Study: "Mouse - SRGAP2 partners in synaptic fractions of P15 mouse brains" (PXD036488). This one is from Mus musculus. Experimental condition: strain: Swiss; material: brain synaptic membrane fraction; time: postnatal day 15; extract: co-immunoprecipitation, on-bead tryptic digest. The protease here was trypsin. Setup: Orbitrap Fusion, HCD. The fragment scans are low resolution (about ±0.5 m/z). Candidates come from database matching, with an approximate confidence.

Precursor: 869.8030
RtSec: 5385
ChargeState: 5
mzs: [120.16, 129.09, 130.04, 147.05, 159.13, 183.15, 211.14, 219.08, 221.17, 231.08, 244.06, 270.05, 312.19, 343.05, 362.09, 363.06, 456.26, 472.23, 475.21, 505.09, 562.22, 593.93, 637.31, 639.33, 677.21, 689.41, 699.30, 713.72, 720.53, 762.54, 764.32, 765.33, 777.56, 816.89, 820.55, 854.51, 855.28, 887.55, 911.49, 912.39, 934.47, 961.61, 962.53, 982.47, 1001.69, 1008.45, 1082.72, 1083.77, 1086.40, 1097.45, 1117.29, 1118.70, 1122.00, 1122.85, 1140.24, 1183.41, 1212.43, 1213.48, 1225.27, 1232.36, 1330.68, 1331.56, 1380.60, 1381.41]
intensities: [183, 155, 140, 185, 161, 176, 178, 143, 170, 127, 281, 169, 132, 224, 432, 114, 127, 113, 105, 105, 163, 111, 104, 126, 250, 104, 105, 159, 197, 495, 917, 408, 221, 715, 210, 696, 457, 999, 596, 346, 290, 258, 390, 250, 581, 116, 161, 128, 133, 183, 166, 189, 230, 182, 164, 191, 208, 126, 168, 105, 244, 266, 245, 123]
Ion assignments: 147.05 = y1 | 362.09 = y3 | 475.21 = y4 | 562.22 = y5 | 677.21 = y6 | 764.32 = y7 | 911.49 = y8 | 456.26 = y8++ | 982.47 = y9 | 1097.45 = y10 | 1212.43 = y11 | 1117.29 = b9 | 820.55 = b14++ | 762.54 = b20+++ | 816.89 = b21+++ | 854.51 = b22+++ | 1330.68 = b23++ | 887.55 = b23+++ | 1380.60 = b24++ | 1001.69 = b26+++ | 1122.00 = b29+++ | 129.09 = y1-H2O | 270.05 = b3-H2O | 120.16 = imm. F | 363.06 = y3 isotope | 765.33 = y7 isotope | 912.39 = y8 isotope | 1213.48 = y11 isotope
Rank 1: ASEDWWEGRHNGVDGLIPHQYIVVQDMDDAFSDSLSQK, 0.99
Theoretical neutral mass: 4343.9818 Da; Matched intensity: 60%; Bonds covered: 18 of 37; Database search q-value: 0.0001; Protein: SLIT-ROBO Rho GTPase-activating protein 3 (Srgap3, Q812A2); Observed mass: 4343.979 Da